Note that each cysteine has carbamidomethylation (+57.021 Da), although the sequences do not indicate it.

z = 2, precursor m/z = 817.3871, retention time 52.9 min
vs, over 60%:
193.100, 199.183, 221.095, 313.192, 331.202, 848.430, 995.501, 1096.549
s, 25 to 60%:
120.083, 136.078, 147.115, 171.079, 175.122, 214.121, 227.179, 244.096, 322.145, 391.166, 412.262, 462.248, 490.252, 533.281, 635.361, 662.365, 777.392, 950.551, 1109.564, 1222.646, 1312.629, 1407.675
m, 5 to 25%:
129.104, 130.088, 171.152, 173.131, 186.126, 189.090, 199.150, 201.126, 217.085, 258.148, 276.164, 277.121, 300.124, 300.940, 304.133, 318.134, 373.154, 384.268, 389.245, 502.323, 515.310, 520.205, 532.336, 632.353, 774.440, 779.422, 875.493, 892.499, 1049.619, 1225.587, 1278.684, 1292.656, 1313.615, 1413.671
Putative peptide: GYTSETFADCLLEK
Assignment confidence: confident
Precursor error: +15.6 ppm | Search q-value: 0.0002 | Protein's organism: Brochothrix thermosphacta | Residues the ladder does not order: G1-Y2, C10-L11, L12-E13
Peak annotations:
mz,ion
199.18,LL-CO internal
1096.55,y9
193.10,a2
848.43,y7
995.50,y8
221.10,b2
136.08,imm(Y)
777.39,y6
120.08,imm(F)
322.15,b3
1312.63,y11
147.12,y1
662.37,y5
227.18,LL internal
391.17,b4-H2O
171.08,TS-H2O internal
300.12,TSE-H2O internal
1225.59,y10
389.25,y3
129.10,y1-H2O
189.09,TS internal
258.15,y2-H2O
304.13,b3-H2O
1413.67,y12
130.09,y1-NH3
318.13,TSE internal
217.09,SE internal
Likely co-fragmented peptide: VVNVIGNAYLEDTVK (2+, m/z 817.46): b3 313.19, b4 412.26, y10 1109.56, y11 1222.65

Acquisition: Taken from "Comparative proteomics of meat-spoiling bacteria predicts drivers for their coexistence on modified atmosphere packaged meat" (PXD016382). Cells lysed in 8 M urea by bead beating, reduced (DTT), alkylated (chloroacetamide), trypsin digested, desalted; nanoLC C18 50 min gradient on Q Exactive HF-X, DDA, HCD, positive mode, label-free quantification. For digestion, trypsin was used. The instrument in this experiment was Q Exactive HF-X; ions were fragmented by HCD.